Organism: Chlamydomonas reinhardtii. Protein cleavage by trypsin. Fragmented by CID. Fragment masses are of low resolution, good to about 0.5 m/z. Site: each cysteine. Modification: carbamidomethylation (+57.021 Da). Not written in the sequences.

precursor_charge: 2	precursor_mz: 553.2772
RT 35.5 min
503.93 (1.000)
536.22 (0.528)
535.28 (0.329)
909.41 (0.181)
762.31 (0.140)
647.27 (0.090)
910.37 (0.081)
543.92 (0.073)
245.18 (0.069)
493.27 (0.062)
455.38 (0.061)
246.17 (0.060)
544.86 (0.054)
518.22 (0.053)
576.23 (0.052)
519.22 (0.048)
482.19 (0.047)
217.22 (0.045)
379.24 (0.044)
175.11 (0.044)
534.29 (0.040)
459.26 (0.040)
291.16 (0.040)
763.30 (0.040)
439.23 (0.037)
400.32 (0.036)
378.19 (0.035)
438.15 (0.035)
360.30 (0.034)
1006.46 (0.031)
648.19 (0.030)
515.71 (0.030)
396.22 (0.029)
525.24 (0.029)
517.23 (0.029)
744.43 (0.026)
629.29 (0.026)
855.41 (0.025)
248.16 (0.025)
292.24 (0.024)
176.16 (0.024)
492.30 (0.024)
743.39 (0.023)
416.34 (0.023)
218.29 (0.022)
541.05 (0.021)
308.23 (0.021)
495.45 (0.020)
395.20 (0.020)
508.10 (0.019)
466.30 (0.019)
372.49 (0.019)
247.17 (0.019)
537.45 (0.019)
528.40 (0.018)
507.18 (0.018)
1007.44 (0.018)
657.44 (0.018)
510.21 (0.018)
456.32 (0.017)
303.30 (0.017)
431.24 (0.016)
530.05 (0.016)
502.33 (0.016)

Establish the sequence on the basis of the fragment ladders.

Precursor at m/z 553.2772 and 2+, hence neutral mass 1104.540 Da.

Series: y; read from: C-terminus; start: water plus a proton (19.018):
y1 175.11: +156.09 = R
y3 416.34: +241.23 = a gap consistent with K/Q + L/I
y4 576.23: +159.89 = C(+57.02)
y5 647.27: +71.04 = A
y6 762.31: +115.04 = D
y7 909.41: +147.10 = F
y8 1006.46: +97.05 = P
The last y ion falls 99.09 short of MH+, which corresponds to V

Partial sequence: VPFDAC<241.23>R.

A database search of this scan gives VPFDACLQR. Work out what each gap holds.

241.23: LQ, 241.143 by calculation
The peptide's calculated mass is 1104.539 Da.

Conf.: 0.99
Peak assignments:
| m/z | ion |
|---|---|
| 175.11 | y1 |
| 416.34 | y3 |
| 459.26 | b4 |
| 503.93 | y8(2+) |
| 576.23 | y4 |
| 629.29 | y5-18 |
| 647.27 | y5 |
| 648.19 | y5 13C |
| 762.31 | y6 |
| 763.30 | y6 13C |
| 909.41 | y7 |
| 910.37 | y7 13C |
| 1006.46 | y8 |
| 1007.44 | y8 13C |